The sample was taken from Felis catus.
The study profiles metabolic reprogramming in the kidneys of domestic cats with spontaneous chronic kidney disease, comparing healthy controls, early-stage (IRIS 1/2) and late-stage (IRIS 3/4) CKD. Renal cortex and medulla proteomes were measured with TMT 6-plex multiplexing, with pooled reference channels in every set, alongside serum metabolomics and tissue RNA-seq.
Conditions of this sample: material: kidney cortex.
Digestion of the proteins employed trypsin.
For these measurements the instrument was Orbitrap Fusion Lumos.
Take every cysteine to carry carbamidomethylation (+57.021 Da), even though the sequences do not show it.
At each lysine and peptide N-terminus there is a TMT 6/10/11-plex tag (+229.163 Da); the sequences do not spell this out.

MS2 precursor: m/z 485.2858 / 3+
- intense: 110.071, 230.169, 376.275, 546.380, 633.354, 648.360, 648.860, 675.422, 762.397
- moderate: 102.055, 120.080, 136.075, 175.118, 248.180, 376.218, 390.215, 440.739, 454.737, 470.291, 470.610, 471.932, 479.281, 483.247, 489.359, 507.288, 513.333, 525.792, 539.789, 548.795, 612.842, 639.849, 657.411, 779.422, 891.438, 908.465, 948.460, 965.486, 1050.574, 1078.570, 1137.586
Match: RTYEEGLK
Estimated confidence: 99%
Modifications: only the fixed ones
Calculated mass: 1452.8342 Da
Precursor error: +0.9 ppm
Bond coverage: 4 of 7
Protein: Stress-induced-phosphoprotein 1 (STIP1, A0ABI8AM07)
Residues: 93-100
Organism: Felis catus
Identified fragments: immonium E at 102.055 | immonium Y at 136.075 | whole tag at 230.169 | y1 at 376.275 | b4^2+ at 390.215 | b5^2+ at 454.737 | b2-NH3 at 470.291 | precursor-H2O^3+ at 479.281 | b6^2+ at 483.247 | y2 at 489.359 | b7^2+ at 539.789 | y3 at 546.380 | b3-NH3 at 633.354 | y4-H2O at 657.411 | y4 at 675.422 | b4-NH3 at 762.397 | b4 at 779.422 | b5-NH3 at 891.438 | b5 at 908.465 | b6-NH3 at 948.460 | b6 at 965.486 | y7-H2O at 1050.574 | b7 at 1078.570